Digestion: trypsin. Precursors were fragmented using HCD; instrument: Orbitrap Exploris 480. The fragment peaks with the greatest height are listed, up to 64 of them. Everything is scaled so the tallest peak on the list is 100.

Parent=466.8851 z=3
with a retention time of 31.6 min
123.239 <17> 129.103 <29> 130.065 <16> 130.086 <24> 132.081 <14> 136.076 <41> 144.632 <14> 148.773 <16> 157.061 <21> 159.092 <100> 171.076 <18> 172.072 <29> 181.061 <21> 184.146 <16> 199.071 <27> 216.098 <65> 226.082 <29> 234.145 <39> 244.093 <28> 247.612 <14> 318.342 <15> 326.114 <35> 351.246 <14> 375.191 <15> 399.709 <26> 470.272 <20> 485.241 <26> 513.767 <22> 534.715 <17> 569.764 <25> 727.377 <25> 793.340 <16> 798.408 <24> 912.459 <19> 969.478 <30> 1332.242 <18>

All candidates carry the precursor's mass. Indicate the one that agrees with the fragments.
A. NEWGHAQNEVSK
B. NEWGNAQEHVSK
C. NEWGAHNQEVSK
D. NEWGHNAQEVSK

Answer: B (NEWGNAQEHVSK). b and y ion matches: 5 for A, 9 for B, 5 for C and 5 for D.

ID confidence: confident, 99%
What each peak is:
* 129.103 = y(1)-H2O+
* 130.086 = y(1)-NH3+
* 159.092 = imm. W
* 172.072 = internal GN
* 216.098 = a(2)+
* 226.082 = b(2)-H2O+
* 234.145 = y(2)+
* 244.093 = b(2)+
* 399.709 = y(7)++
* 470.272 = y(4)+
* 485.241 = y(9)++
* 569.764 = y(10)-NH3++
* 727.377 = y(6)+
* 798.408 = y(7)+
* 912.459 = y(8)+
* 969.478 = y(9)+